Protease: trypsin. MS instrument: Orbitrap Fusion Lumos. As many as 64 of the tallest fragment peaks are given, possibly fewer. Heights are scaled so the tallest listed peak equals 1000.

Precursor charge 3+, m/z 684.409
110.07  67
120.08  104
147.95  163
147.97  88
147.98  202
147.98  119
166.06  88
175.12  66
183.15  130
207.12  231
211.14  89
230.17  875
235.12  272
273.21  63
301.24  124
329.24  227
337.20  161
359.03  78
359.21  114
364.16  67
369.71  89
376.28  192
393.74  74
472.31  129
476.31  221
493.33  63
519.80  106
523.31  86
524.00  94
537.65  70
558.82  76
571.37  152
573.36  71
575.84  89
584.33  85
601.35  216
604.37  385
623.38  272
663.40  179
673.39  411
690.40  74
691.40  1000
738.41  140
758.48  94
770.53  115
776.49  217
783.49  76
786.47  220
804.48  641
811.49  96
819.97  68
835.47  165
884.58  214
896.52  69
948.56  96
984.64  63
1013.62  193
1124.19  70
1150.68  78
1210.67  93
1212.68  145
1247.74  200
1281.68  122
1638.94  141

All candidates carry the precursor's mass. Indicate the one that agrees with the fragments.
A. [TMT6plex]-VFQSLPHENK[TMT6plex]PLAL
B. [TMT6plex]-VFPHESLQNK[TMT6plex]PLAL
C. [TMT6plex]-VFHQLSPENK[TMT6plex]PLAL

Pick A, [TMT6plex]-VFQSLPHENK[TMT6plex]PLAL.

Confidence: 99%
Peak assignments: 770.53 [y5], 884.58 [y6], 1013.62 [y7], 1150.68 [y8], 575.84 [y8 2+], 1247.74 [y9], 329.24 [b1], 476.31 [b2], 604.37 [b3], 691.40 [b4], 804.48 [b5], 519.80 [b7 2+], 584.33 [b8 2+], 1281.68 [b9], 1638.94 [b10], 819.97 [b10 2+], 673.39 [b4-H2O], 786.47 [b5-H2O], 301.24 [a1], 663.40 [a4], 776.49 [a5], 183.15 [int LP-CO], 207.12 [int PH-CO], 211.14 [int LP], 235.12 [int PH], 364.16 [int PHE], 472.31 [int NK[TMT6plex]], 601.35 [int ENK[TMT6plex]], 738.41 [int HENK[TMT6plex]], 835.47 [int PHENK[TMT6plex]], 110.07 [imm. H], 120.08 [imm. F], 230.17 [tag ion]